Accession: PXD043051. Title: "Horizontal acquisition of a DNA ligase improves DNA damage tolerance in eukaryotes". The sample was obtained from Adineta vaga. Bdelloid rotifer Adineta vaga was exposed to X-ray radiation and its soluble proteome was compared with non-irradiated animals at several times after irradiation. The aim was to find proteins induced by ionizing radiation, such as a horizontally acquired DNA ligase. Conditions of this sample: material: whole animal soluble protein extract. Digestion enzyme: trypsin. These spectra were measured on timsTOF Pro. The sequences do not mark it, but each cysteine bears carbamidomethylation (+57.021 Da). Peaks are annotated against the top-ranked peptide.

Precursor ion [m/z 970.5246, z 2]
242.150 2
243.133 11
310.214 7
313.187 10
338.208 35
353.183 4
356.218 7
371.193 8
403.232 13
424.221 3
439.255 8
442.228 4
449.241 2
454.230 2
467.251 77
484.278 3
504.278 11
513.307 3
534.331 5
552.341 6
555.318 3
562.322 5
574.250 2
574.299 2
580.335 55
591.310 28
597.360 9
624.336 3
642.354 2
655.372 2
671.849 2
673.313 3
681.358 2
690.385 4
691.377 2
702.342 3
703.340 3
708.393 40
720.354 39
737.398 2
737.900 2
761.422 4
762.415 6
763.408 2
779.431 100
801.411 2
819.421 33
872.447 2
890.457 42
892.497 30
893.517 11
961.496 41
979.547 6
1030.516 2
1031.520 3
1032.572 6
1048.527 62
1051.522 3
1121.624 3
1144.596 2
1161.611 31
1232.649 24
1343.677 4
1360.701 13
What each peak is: 403.232: y4 | 504.278: y5 +T | 591.310: y6 +S | 720.354: y7 +E | 819.421: y8 +V | 890.457: y9 +A | 961.496: y10 +A | 1048.527: y11 +S | 1161.611: y12 +L | 1232.649: y13 +A | 1360.701: y14 +Q | 737.398: y15²⁺ +L | 338.208: b3 +[-17.0265]-QLL | 467.251: b4 +E | 580.335: b5 +L | 708.393: b6 +Q | 779.431: b7 +A | 979.547: b9 +LS | 1121.624: b11 +AA | 702.342: y7-H2O | 801.411: y8-H2O | 872.447: y9-H2O | 1030.516: y11-H2O | 1343.677: y14-NH3 | 671.849: y14-H2O²⁺ | 449.241: b4-H2O | 562.322: b5-H2O | 690.385: b6-H2O | 761.422: b7-H2O | 1032.572: b10-H2O | 310.214: a3 | 439.255: a4 | 552.341: a5 | 242.150: int(LQ) | 243.133: int(LE) | 313.187: int(LQA) | 353.183: int(ELQ-H2O) | 356.218: int(LLE) | 371.193: int(ELQ) | 442.228: int(ELQA) | 484.278: int(LELQ) | 737.900: y15²⁺ isotope
Candidate sequences:
1. [-17.0265]-QLLELQALSAAVESTGQAK, probability 99%
Theoretical neutral mass: 1939.0262 Da
Backbone bonds with an ion: 13 of 18
Precursor neutral mass: 1939.035 Da
Order taken from the database: Q1-L3, G16-K19